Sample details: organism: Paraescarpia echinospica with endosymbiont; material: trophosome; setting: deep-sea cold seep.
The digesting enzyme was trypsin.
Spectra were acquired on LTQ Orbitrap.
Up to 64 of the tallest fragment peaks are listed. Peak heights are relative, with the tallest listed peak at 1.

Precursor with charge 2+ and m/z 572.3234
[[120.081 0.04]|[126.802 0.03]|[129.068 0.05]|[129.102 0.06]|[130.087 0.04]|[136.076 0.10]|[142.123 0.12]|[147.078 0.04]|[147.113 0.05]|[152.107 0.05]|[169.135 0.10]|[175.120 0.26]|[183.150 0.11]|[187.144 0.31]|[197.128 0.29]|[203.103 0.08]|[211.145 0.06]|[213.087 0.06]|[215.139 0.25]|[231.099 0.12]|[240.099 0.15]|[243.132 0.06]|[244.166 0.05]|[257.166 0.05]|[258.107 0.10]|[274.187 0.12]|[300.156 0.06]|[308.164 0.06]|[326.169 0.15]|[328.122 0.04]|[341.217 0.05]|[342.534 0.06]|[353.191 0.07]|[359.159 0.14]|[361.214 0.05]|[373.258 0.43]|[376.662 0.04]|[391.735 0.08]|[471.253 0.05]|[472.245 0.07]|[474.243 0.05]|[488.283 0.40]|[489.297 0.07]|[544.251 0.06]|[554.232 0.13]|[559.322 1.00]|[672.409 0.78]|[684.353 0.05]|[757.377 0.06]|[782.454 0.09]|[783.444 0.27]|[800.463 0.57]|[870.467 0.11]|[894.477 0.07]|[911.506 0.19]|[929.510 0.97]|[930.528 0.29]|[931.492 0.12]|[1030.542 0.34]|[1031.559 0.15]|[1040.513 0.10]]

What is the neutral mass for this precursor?
That works out to 1142.632 Da: (m/z − 1.00728) × 2.

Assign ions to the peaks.
175.12 = y1 | 187.14 = a2 | 197.13 = b2-H2O | 203.10 = internal TE-CO | 213.09 = internal TE-H2O | 215.14 = b2 | 231.10 = internal TE | 274.19 = y2 | 300.16 = internal LAD | 326.17 = b3-H2O | 359.16 = internal TEQ | 373.26 = y3 | 391.74 = y7-H2O^2+ | 471.25 = y4-NH3 | 472.25 = b4 | 488.28 = y4 | 559.32 = y5 | 672.41 = y6 | 782.45 = y7-H2O | 783.44 = y7-NH3 | 800.46 = y7 | 870.47 = b8 | 911.51 = y8-H2O | 929.51 = y8 | 1030.54 = y9

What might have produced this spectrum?
LTEQLADVVR
Probability correct: 0.99

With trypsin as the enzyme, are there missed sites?
Zero.